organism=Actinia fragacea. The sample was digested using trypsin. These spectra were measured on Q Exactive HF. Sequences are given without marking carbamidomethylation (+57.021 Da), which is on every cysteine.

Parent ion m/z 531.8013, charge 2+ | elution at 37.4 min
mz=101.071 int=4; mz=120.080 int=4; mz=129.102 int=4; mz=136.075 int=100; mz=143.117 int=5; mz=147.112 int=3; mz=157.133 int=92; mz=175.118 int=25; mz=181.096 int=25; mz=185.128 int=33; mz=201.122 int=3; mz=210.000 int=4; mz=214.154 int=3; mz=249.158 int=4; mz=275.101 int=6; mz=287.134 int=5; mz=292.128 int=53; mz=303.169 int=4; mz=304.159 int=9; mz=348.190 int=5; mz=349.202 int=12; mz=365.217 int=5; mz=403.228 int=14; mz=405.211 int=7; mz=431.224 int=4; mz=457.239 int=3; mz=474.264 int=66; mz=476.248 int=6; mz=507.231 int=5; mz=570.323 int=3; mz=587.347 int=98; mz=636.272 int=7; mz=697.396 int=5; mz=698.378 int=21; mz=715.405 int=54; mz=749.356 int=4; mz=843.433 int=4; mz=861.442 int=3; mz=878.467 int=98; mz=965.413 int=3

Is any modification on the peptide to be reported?
None to report.

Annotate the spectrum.
- 175.118: y1
- 304.159: y2
- 403.228: y3
- 474.264: y4
- 587.347: y5
- 715.405: y6
- 878.467: y7
- 185.128: b2
- 348.190: b3
- 476.248: b4
- 287.134: y2-NH3
- 457.239: y4-NH3
- 570.323: y5-NH3
- 697.396: y6-H2O
- 698.378: y6-NH3
- 349.202: y6-H2O++
- 861.442: y7-NH3
- 431.224: y7-NH3++
- 157.133: a2
- 292.128: int. YQ
- 405.211: int. IYQ
- 101.071: immonium Q
- 136.075: immonium Y

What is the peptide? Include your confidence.
AIYQIAVER - 0.99

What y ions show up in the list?
y1, y2, y3, y4, y5, y6 and y7.